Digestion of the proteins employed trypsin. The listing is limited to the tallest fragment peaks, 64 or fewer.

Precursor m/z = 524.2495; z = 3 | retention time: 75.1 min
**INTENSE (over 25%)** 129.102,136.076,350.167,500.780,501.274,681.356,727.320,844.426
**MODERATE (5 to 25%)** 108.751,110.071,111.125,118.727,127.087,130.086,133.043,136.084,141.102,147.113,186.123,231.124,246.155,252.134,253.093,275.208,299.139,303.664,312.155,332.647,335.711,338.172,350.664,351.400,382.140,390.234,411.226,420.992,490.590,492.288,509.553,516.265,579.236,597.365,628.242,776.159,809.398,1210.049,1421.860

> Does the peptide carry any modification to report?
Yes, it bears carbamidomethylation on C4.

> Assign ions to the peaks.
147.113 = y1 +K, 275.208 = y2 +K, 390.234 = y3 +D, 681.356 = y5 +YQ, 844.426 = y6 +Y, 727.320 = b6, 129.102 = y1-18, 130.086 = y1-17, 253.093 = int(HD), 110.071 = immonium H, 133.043 = immonium C(cam), 136.076 = immonium Y

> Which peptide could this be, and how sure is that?
KHDC[Carbamidomethyl]SVYYQDKK (confident, 99%)

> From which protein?
3',5'-cyclic-nucleotide phosphodiesterase (HP_1042, O25683, Helicobacter pylori), residues 247 to 258.

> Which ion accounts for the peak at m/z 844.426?
m/z: 844.426 | Ion: y6 | Description: the last 6 residues (YYQDKK), charge 1+